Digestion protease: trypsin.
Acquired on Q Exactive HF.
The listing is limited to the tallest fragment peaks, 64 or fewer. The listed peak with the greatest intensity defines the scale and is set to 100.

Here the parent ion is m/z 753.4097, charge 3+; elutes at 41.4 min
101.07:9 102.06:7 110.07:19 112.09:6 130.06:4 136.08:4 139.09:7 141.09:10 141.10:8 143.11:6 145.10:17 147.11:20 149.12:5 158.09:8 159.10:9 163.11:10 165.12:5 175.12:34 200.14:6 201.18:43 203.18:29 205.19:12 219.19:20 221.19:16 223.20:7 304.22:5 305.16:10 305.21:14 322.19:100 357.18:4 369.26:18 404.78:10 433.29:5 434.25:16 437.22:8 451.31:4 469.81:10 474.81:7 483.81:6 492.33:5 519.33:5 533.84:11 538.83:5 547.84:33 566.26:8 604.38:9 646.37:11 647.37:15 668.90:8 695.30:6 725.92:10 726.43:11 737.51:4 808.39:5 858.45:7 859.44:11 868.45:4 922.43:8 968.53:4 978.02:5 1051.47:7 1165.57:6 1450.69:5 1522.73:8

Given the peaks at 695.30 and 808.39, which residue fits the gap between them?
The gap amounts to 113.09; the matching residue is leucine or isoleucine (L/I) at residue mass 113.08.

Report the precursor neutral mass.
Neutral mass = 3 × (m/z − 1.00728) = 2257.207 Da.

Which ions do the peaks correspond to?
imm(Q) at 101.07, imm(E) at 102.06, imm(R-NH3) at 112.09, y1-NH3 at 158.09, y1 at 175.12, y2-NH3 at 305.16, cleaved tag at 305.21, y2 at 322.19, IEN internal at 357.18, b1^2+ at 369.26, b2^2+ at 404.78, b3^2+ at 433.29, y3 at 437.22, b4-H2O^2+ at 474.81, b4^2+ at 483.81, b5-H2O^2+ at 538.83, b5^2+ at 547.84, y4 at 566.26, b6^2+ at 604.38, b7^2+ at 668.90, y5 at 695.30, b8^2+ at 725.92, b8^2+ isotope at 726.43, b1 at 737.51, y6 at 808.39, y7 at 922.43, y8 at 1051.47, y12 at 1450.69

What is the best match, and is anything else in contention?
[iTRAQ8plex]-K[iTRAQ8plex]AGTQIENIEEDFR, 0.99